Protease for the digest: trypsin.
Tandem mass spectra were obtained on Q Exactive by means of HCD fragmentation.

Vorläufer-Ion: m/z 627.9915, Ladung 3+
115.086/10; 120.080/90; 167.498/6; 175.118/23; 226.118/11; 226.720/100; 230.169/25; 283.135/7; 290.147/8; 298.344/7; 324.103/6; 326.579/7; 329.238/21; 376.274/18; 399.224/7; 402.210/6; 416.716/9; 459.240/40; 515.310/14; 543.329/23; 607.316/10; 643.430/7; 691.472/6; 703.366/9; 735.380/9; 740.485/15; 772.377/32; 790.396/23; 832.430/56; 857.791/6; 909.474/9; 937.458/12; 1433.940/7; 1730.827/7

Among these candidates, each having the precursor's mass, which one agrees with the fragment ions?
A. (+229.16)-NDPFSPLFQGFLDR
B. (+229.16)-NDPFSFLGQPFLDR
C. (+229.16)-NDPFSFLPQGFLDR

(+229.16)-NDPFSFLPQGFLDR, option C. Totals of matched b and y ions: 7 for A, 8 for B and 10 for C.

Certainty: confident, 99%
Assigned peaks: imm(F) = 120.080, y(1) = 175.118, internal PQ = 226.118, intact tag = 230.169, internal PQG = 283.135, y(2) = 290.147, y(7)++ = 416.716, b(2) = 459.240, y(5) = 607.316, b(4) = 703.366, y(6) = 735.380, b(5)-H2O = 772.377, b(5) = 790.396, y(7) = 832.430, a(6) = 909.474, b(6) = 937.458